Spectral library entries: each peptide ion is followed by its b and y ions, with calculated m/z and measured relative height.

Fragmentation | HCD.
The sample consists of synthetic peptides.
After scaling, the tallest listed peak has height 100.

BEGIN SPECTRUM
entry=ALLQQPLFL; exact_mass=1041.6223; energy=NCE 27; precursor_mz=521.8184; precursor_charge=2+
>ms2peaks
132.102(40) "y1"
185.128(17) "b2"
279.170(100) "y2"
298.213(9) "b3"
426.271(12) "b4"
489.307(64) "y4"
554.330(49) "b5"
617.366(8) "y5"
651.382(24) "b6"
764.466(72) "b7"
911.535(32) "b8"
END SPECTRUM

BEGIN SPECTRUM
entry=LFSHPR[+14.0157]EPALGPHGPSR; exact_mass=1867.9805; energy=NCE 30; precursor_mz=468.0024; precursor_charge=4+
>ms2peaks
175.119(4) "y1"
261.160(6) "b2"
277.146(8) "y5(2+)"
325.672(12) "y6(2+)"
354.183(13) "y7(2+)"
359.204(8) "y3"
410.725(5) "y8(2+)"
416.225(29) "y4"
462.253(36) "y13(3+)"
485.251(3) "b4"
494.770(7) "y10(2+)"
507.939(25) "y14(3+)"
525.280(5) "b9(2+)"
536.950(100) "y15(3+)"
553.284(9) "y5"
585.973(73) "y16(3+)"
610.333(9) "b11(2+)"
644.349(3) "y12(2+)"
650.337(9) "y6"
692.876(58) "y13(2+)"
707.358(14) "y7"
761.405(6) "y14(2+)"
804.921(1) "y15(2+)"
820.442(4) "y8"
891.480(1) "y9"
988.532(3) "y10"
1049.553(3) "b9"
END SPECTRUM

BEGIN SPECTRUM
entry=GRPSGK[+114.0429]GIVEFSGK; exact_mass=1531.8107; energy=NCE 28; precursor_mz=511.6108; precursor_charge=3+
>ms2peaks
147.113(4) "y1"
204.134(10) "y2"
214.130(18) "b2"
291.166(18) "y3"
333.676(5) "y6(2+)"
349.191(32) "b6(2+)"
377.701(12) "b7(2+)"
390.219(2) "y7(2+)"
398.215(6) "b4"
434.243(28) "b8(2+)"
438.235(29) "y4"
455.236(13) "b5"
483.778(10) "b9(2+)"
539.798(5) "y9(2+)"
548.299(3) "b10(2+)"
567.277(50) "y5"
660.351(6) "y12(2+)"
665.349(1) "b12(2+)"
666.346(100) "y6"
697.374(15) "b6"
738.402(1) "y13(2+)"
754.395(15) "b7"
779.430(13) "y7"
836.451(40) "y8"
867.480(7) "b8"
END SPECTRUM

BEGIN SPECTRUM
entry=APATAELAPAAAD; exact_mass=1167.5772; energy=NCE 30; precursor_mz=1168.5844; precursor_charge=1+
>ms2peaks
169.097(24) "b2"
205.082(2) "y2"
240.134(33) "b3"
276.119(5) "y3"
341.182(42) "b4"
412.219(24) "b5"
444.209(84) "y5"
515.246(23) "y6"
541.262(54) "b6"
628.330(4) "y7"
654.346(100) "b7"
725.383(63) "b8"
822.436(4) "b9"
893.473(7) "b10"
964.510(7) "b11"
1035.547(3) "b12"
END SPECTRUM

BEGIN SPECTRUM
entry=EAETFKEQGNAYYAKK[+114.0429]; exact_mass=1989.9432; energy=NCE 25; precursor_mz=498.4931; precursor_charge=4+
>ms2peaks
201.087(11) "b2"
261.156(9) "y1"
312.179(9) "y4(2+)"
330.130(3) "b3"
386.196(2) "y9(3+)"
389.251(12) "y2"
393.711(16) "y5(2+)"
429.229(9) "y6(2+)"
460.288(39) "y3"
471.909(11) "y11(3+)"
486.251(8) "y7(2+)"
514.762(5) "y8(2+)"
520.932(16) "y12(3+)"
554.614(15) "y13(3+)"
567.757(4) "b10(2+)"
578.791(2) "y9(2+)"
603.275(8) "b11(2+)"
621.307(7) "y15(3+)"
623.351(100) "y4"
707.360(6) "y11(2+)"
780.894(4) "y12(2+)"
786.414(32) "y5"
831.418(3) "y13(2+)"
835.383(3) "b7"
857.452(10) "y6"
END SPECTRUM

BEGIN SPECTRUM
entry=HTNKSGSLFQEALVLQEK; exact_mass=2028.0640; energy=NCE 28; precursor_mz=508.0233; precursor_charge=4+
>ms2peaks
147.113(17) "y1"
259.153(6) "y4(2+)"
276.155(4) "y2"
308.687(11) "y5(2+)"
365.229(7) "y6(2+)"
367.521(10) "b10(3+)"
404.214(21) "y3"
410.535(19) "b11(3+)"
413.214(19) "b8(2+)"
486.749(38) "b9(2+)"
517.298(93) "y4"
529.298(5) "y9(2+)"
550.778(47) "b10(2+)"
568.284(5) "b5"
615.299(100) "b11(2+)"
616.366(100) "y5"
631.342(18) "y17(3+)"
650.818(67) "b12(2+)"
707.360(30) "b13(2+)"
729.451(77) "y6"
756.894(5) "b14(2+)"
800.488(18) "y7"
929.530(7) "y8"
972.490(5) "b9"
END SPECTRUM

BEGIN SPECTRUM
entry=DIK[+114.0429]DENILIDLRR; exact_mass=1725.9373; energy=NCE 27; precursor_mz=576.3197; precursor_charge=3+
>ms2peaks
175.119(2) "y1"
222.656(5) "y3(2+)"
229.118(7) "b2"
393.253(2) "y6(2+)"
444.304(3) "y3"
471.256(10) "b3"
506.817(5) "y8(2+)"
559.331(1) "y4"
571.338(16) "y9(2+)"
628.852(73) "y10(2+)"
672.415(1) "y5"
749.920(100) "y11(2+)"
1055.537(1) "b8"
END SPECTRUM

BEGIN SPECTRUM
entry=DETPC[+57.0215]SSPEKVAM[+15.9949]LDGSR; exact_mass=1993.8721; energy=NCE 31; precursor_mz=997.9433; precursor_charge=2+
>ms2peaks
175.119(9) "y1"
245.077(26) "b2"
319.172(60) "y3"
346.124(10) "b3"
434.199(5) "y4"
547.283(5) "y5"
609.811(3) "y11(2+)"
653.327(3) "y12(2+)"
690.240(3) "b6"
694.319(4) "y6"
696.843(4) "y13(2+)"
765.356(12) "y7"
776.858(5) "y14(2+)"
777.272(3) "b7"
825.385(100) "y15(2+)"
864.424(8) "y8"
875.909(26) "y16(2+)"
940.430(9) "y17(2+)"
992.519(7) "y9"
1218.615(28) "y11"
1230.531(8) "b11"
1305.647(10) "y12"
1392.679(8) "y13"
1552.709(4) "y14"
1649.762(8) "y15"
1676.714(4) "b15"
END SPECTRUM